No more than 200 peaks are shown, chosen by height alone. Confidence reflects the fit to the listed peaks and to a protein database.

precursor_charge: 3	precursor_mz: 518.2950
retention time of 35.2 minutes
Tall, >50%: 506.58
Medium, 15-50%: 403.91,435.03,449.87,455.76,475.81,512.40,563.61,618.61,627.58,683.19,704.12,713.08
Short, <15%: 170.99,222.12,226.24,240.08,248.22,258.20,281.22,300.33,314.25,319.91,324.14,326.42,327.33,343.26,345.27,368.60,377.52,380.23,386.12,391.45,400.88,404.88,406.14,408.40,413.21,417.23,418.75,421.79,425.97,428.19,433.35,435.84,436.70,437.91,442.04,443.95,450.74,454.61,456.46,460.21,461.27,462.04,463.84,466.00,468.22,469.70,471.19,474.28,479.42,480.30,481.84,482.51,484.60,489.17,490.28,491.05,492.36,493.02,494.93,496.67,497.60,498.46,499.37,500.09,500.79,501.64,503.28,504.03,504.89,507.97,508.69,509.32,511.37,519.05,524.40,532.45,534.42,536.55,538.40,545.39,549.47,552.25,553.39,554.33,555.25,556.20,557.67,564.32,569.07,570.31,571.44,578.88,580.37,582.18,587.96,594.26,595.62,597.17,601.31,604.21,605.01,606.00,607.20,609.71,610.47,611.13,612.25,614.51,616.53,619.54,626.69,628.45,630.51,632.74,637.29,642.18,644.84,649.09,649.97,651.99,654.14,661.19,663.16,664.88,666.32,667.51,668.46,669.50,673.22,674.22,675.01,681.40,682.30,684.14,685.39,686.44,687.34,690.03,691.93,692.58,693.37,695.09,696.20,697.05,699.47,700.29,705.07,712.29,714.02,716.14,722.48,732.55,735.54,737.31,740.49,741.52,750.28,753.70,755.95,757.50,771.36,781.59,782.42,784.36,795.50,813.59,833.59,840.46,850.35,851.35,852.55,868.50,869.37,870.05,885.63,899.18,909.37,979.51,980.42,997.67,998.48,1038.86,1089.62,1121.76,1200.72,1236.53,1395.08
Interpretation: AVEKKEPSGGPKPTK, probability 99%
Calculated mass: 1551.8621 Da
Share of listed intensity explained: 33%
Cleavages seen: 8 of 14
Observed mass: 1551.863 Da
Order not fixed by the main ion series: A1-V2, P7-G10, P11-K12, P13-T14
Ion assignments:
170.99 → b2
300.33 → b3
345.27 → y3
403.91 → b12+++
428.19 → b4
435.03 → y9++
490.28 → y10-H2O++
512.40 → precursor-H2O+++
556.20 → b5
563.61 → y11++
570.31 → y5
571.44 → y5 M+1
605.01 → b12++
618.61 → y12-H2O++
627.58 → y12++ or y6
667.51 → b6-H2O or y7-NH3
683.19 → y13-H2O++
685.39 → b6
686.44 → b6 M+1
691.93 → y13++
695.09 → b14-H2O++
704.12 → b14++
868.50 → y9

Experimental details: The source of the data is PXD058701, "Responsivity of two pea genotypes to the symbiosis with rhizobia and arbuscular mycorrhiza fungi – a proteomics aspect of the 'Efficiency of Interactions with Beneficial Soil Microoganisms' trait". Sampled organism(s): Lathyrus oleraceus. Conditions of this sample: strain: k-3358 (low responsive); material: root; treatment: non-inoculated control; time: 4 weeks growth; medium: non-sterile soil. Proteolysis was carried out with trypsin. Run on LTQ Orbitrap, fragmented with CID. Fragment masses are of low resolution, good to about 0.5 m/z.